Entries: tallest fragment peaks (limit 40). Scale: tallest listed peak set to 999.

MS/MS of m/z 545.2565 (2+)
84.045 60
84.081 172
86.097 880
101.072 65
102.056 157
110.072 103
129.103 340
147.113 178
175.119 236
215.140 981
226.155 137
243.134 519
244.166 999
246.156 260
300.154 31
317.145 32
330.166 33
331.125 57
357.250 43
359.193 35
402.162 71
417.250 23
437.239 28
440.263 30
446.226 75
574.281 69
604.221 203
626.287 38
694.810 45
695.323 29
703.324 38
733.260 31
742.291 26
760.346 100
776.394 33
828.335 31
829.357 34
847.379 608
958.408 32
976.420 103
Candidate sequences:
  LESGEQSDPK	very high
Monoisotopic mass: 1088.4986 Da
Error: -0.1 ppm
Explained intensity: 82%
Bonds covered: 9 of 9
From protein: Treacle protein (Tcof1, O08784)
Position in protein: 1261-1270
Observed mass: 1088.498 Da
Stretches of unproven order: none
What each peak is: 147.11 y1 | 244.17 y2 | 359.19 y3 | 446.23 y4 | 574.28 y5 | 703.32 y6 | 760.35 y7 | 847.38 y8 | 976.42 y9 | 243.13 b2 | 330.17 b3 | 129.10 y1-H2O | 226.16 y2-H2O | 958.41 y9-H2O | 828.34 b8-H2O | 215.14 a2 | 331.13 internal-QSD | 402.16 internal-SGEQ | 84.05 imm. E-H2O | 84.08 imm. K-NH3 | 86.10 imm. L/I | 101.07 imm. Q | 102.06 imm. E

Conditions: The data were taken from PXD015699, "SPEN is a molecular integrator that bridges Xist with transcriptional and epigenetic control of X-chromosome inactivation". Taxonomy: Mus musculus. Sample conditions: material: nuclear extract; extract: GFP-trap immunoprecipitate. Proteolysis: trypsin. MS instrument: Q Exactive HF-X | fragmentation: HCD.